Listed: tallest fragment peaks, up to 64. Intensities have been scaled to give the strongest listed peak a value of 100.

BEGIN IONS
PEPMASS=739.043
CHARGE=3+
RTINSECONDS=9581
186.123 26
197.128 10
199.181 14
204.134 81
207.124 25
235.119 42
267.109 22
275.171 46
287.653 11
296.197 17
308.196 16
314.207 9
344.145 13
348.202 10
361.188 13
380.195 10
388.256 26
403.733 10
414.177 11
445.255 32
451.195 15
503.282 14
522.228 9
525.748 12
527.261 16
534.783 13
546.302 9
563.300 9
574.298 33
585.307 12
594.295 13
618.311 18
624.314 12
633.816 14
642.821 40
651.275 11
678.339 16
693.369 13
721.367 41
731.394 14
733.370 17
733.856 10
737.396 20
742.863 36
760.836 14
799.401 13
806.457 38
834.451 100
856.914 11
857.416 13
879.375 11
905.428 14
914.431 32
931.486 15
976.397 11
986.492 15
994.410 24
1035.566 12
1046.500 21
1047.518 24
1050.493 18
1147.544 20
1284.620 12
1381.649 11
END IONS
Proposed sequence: PPLHEFLPHTDAEIDDLAGK (very likely)
Molecular formula: C100H151N25O32 | Backbone bonds with an ion: 15 of 19 | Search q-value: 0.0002 | Source protein: Pyruvate, phosphate dikinase (ppd, Q8KBV0) | Taxon: Chlorobaculum tepidum | Neutral mass: 2214.107 Da | Specificity: one end was not made by the enzyme | Order not shown by the fragments: P1-L3, P8-H9, G19-K20
Assignments:
204.13 → y2
275.17 → y3
388.26 → y4
503.28 → y5
618.31 → y6
731.39 → y7
1046.50 → y10
1147.54 → y11
1381.65 → y13
308.20 → b3
445.26 → b4
574.30 → b5
287.65 → b5++
721.37 → b6
361.19 → b6++
834.45 → b7
534.78 → b9++
585.31 → b10++
642.82 → b11++
678.34 → b12++
742.86 → b13++
799.40 → b14++
856.91 → b15++
914.43 → b16++
186.12 → y2-H2O
633.82 → b11-H2O++
733.86 → b13-H2O++
905.43 → b16-H2O++
546.30 → a5
693.37 → a6
806.46 → a7
733.37 → prec-NH3+++
207.12 → internal-PH-CO
235.12 → internal-PH
267.11 → internal-HE
344.15 → internal-IDD
348.20 → internal-PLH
380.20 → internal-LHE
414.18 → internal-HEF
451.20 → internal-PHTD
522.23 → internal-PHTDA
527.26 → internal-LHEF
624.31 → internal-PLHEF
651.28 → internal-PHTDAE
737.40 → internal-PLHEFL
857.42 → b15++ iso1

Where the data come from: Sample from Chlorobaculum tepidum TLS. Recorded for this sample: material: whole cell lysate; time: 40 hours post incubation. Protease used: trypsin. Ion dissociation was performed by HCD.